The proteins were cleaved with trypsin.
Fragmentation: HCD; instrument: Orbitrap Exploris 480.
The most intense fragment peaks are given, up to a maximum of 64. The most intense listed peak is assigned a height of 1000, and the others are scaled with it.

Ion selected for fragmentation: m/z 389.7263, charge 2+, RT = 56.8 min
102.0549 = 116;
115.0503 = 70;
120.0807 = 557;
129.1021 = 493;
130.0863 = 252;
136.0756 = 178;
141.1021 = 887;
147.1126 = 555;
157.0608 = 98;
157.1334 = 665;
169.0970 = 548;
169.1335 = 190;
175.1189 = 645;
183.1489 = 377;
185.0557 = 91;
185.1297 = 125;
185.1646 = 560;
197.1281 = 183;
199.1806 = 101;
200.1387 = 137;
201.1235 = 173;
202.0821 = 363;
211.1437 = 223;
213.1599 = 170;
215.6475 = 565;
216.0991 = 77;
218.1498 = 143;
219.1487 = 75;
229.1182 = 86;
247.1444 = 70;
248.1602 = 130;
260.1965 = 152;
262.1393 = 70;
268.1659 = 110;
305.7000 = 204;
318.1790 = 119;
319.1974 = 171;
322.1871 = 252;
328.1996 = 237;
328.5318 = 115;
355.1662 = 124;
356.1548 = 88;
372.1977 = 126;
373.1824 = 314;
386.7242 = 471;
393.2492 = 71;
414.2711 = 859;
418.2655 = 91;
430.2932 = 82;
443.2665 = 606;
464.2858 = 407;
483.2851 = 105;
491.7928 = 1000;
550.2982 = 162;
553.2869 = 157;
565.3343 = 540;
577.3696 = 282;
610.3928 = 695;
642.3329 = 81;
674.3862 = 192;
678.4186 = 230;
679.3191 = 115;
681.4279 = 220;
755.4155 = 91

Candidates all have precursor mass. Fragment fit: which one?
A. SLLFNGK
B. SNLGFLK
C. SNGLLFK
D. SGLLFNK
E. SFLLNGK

SNLGFLK, labeled B. The number of matched b and y ions is 3 for A, 5 for B, 3 for C, 1 for D and 2 for E.

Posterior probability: 0.98
Explained peaks:
| m/z | ion |
|---|---|
| 147.1126 | y1 |
| 260.1965 | y2 |
| 464.2858 | y4 |
| 577.3696 | y5 |
| 202.0821 | b2 |
| 129.1021 | y1-H2O |
| 130.0863 | y1-NH3 |
| 674.3862 | y6-NH3 |
| 185.0557 | b2-NH3 |
| 120.0807 | imm(F) |